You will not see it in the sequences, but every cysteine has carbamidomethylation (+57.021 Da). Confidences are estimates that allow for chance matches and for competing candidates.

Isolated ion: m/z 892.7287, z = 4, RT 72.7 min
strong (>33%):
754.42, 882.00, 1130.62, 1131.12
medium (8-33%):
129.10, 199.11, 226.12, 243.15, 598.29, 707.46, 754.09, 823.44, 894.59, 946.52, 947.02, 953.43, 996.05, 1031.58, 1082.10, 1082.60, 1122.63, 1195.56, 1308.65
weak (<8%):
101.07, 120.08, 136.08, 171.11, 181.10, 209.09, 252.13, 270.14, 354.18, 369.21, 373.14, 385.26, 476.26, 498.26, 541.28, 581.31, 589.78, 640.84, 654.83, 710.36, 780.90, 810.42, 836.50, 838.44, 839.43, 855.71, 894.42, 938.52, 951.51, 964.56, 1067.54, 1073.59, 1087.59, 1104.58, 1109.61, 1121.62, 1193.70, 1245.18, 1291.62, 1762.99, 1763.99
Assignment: NKPQQNLQEDLPTAVEPLMEVTKQEPPKPLR - 99%
Molecular formula: C156H259N43O50S
Calculated mass: 3566.8767 Da
Error: +2.5 ppm
Backbone bonds with an ion: 16 of 30
Species: Homo sapiens
Precursor neutral mass: 3566.886 Da
Ion assignments:
101.07 → Q immonium
171.11 → int(AV)
181.10 → int(PT-18)
199.11 → int(PT)
226.12 → b2-17
243.15 → b2
252.13 → int(PTA-18)
270.14 → int(PTA)
354.18 → int(PQQ)
369.21 → int(PTAV)
373.14 → int(QED)
385.26 → y3
476.26 → b8^2
498.26 → int(PTAVE)
581.31 → int(PQQNL)
589.78 → b10-17^2
598.29 → b10^2
654.83 → b11^2
707.46 → y6
710.36 → b6
754.09 → y20^3
754.42 → y20^3 13C
780.90 → b14-17^2
823.44 → b7
836.50 → y7
882.00 → y15^2
946.52 → y16^2
947.02 → y16^2 13C
951.51 → b8
964.56 → y8
996.05 → y17^2
1031.58 → y18^2
1073.59 → y19-17^2
1082.10 → y19^2
1082.60 → y19^2 13C
1121.62 → y20-18^2
1130.62 → y20^2
1131.12 → y20^2 13C
1193.70 → y10
1195.56 → b10
1291.62 → b11-17
1308.65 → b11
1762.99 → y15
1763.99 → y15 13C

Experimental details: The biological source of the sample is Homo sapiens. Proteins were cut into peptides with trypsin. Frag. method: HCD.